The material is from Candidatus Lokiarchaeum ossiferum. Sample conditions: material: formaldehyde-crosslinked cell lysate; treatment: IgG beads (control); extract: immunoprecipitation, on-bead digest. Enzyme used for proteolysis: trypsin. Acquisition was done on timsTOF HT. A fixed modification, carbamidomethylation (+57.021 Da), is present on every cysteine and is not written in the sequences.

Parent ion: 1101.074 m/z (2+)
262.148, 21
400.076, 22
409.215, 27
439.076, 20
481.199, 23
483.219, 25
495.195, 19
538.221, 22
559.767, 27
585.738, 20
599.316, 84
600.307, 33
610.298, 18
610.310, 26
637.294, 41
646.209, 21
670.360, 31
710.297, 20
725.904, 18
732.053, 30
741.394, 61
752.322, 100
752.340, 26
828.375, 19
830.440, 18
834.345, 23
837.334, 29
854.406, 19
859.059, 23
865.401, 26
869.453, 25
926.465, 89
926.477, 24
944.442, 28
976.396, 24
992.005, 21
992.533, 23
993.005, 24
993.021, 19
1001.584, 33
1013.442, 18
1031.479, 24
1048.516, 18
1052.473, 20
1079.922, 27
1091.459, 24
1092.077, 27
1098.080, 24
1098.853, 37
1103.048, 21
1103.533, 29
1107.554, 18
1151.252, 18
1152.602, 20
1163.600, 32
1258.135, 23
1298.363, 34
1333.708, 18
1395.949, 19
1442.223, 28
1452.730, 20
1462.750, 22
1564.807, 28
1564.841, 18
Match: AFFDGVDPSILLGQAAPEPTR [near certain, 99%]
Elemental formula: C100H153N25O31
Theoretical neutral mass: 2200.1164 Da
Intensity explained: 32%
Cleavages seen: 10 of 20
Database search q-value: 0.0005
Protein match: GTP-binding protein (NEF87_000831, A0ABY6HM06)
Location: 151-171
Order not fixed by the main ion series: A1-F2, F3-D4, P8-L12, P17-R21
Fragment ions:
599.316  y5
670.360  y6
741.394  y7
869.453  y8
926.465  y9
1564.841  y15
992.005  y19^2
481.199  b4
538.221  b5
637.294  b6
752.322  b7
1031.479  b10-H2O
1092.077  prec-H2O^2